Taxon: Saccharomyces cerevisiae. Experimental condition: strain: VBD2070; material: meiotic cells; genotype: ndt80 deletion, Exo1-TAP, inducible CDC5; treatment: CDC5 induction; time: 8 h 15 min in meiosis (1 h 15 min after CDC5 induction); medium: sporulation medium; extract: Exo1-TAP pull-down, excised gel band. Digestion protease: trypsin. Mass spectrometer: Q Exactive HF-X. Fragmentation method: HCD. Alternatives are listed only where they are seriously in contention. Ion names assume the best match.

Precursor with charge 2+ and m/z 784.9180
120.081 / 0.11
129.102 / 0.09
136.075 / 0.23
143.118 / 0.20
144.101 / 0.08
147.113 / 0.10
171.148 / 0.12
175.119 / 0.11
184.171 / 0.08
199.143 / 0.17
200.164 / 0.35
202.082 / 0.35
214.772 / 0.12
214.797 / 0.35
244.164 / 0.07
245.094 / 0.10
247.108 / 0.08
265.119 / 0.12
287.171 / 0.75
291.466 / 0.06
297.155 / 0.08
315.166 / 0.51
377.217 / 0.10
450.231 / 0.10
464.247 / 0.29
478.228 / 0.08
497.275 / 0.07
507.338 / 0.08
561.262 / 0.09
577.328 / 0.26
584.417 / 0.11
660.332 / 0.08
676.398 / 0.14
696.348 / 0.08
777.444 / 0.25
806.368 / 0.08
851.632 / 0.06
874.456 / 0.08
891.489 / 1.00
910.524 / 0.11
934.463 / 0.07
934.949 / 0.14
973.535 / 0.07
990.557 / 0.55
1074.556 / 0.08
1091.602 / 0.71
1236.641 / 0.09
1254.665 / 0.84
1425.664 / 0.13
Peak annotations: immonium Y = 136.075, y_1 = 175.119, b_3 = 202.082, int. YT-H2O = 247.108, int. YT = 265.119, a_4 = 287.171, b_4-H2O = 297.155, b_4 = 315.166, y_3 = 377.217, a_5 = 450.231, y_4 = 464.247, b_5 = 478.228, b_6-H2O = 561.262, y_5 = 577.328, b_7-H2O = 660.332, y_6 = 676.398, y_7 = 777.444, y_8-NH3 = 874.456, y_8 = 891.489, y_9-NH3 = 973.535, y_9 = 990.557, y_10 = 1091.602, y_11 = 1254.665
ID: SGGIYTVNTVLSTTR (confidence 0.99)
PTMs: none
Calculated monoisotopic mass: 1567.8206 Da
Precursor mass error: +0.5 ppm
Bond coverage: 11 of 14
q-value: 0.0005
Protein's organism: Saccharomyces cerevisiae
Precursor neutral mass: 1567.821 Da
Residues the ladder does not order: S1-G3